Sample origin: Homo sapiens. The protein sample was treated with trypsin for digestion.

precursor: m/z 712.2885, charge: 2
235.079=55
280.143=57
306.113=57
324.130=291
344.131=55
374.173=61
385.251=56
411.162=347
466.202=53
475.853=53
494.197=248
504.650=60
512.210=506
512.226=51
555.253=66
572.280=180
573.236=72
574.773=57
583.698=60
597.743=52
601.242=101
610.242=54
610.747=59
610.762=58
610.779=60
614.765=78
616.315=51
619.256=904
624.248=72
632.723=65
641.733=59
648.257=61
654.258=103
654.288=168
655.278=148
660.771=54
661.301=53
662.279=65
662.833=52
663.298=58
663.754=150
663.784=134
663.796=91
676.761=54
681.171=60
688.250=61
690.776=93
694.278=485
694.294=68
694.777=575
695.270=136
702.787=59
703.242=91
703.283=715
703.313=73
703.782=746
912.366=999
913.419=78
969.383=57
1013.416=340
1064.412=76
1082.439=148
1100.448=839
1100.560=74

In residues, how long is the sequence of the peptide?
The peptide has 11 residues.

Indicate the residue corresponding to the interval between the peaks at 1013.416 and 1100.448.
Between the peaks lies a gap of 87.032, matching serine (S), for which the residue mass is 87.032.

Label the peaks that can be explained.
572.280 y4, 912.366 y6, 1013.416 y7, 1100.448 y8, 619.256 y9^2, 324.130 b3, 411.162 b4, 512.210 b5, 555.253 y4-17, 1082.439 y8-18, 610.747 y9-17^2, 494.197 b5-18, 663.298 precursor-98^2, 703.283 precursor-18^2, 703.782 precursor-17^2, 663.796 precursor-98^2 isotope

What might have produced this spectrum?
DAHSTPY(ph)YYAR
Match confidence: 0.85
Other candidates: DAHSTPYY(ph)YAR (prob. 0.05); DAHSTPYYY(ph)AR (prob. 0.05)

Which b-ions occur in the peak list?
b3, b4 and b5.

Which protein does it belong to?
Gamma-tubulin complex component 3 (TUBGCP3, Q96CW5), residues 125 to 135.